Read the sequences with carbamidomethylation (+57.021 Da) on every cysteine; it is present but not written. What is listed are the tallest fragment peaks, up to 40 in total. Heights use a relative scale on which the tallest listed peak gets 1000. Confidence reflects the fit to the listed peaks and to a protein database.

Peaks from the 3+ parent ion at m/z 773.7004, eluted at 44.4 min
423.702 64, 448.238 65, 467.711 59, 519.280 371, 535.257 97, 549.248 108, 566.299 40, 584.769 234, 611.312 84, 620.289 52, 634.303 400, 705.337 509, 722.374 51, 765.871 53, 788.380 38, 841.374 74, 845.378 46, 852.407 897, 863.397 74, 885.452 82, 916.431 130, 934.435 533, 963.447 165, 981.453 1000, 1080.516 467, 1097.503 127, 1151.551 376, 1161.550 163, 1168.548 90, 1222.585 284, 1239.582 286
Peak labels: 981.45 = y8 | 852.41 = y7 | 934.44 = b11 | 705.34 = y6 | 1080.52 = y9 | 634.30 = y5 | 1151.55 = y10 | 519.28 = y4 | 1239.58 = b14 | 1222.59 = y11 | 963.45 = y8-H2O | 916.43 = b11-H2O | 1097.50 = b12 | 1168.55 = b13 | 611.31 = b8-H2O | 863.40 = b10 | 448.24 = y3 | 845.38 = b10-H2O
Candidate sequences:
* AGAGSATLSM[Oxidation]AYAAVEFADACLR (prob. 0.99)
Elemental formula: C98H155N27O34S2 | Calculated monoisotopic mass: 2318.0671 Da | Intensity explained: 84% | Cleavages seen: 11 of 22 | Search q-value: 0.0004 | Stretches of unproven order: A1-M10, C21-R23

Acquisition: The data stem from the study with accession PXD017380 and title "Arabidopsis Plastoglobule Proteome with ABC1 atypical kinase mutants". The sample was taken from Arabidopsis thaliana. Sample conditions: strain: Col-0; time: 2.5 weeks growth; medium: soil, 16 hour photoperiod. The proteins were cleaved with trypsin. MS used: Q Exactive.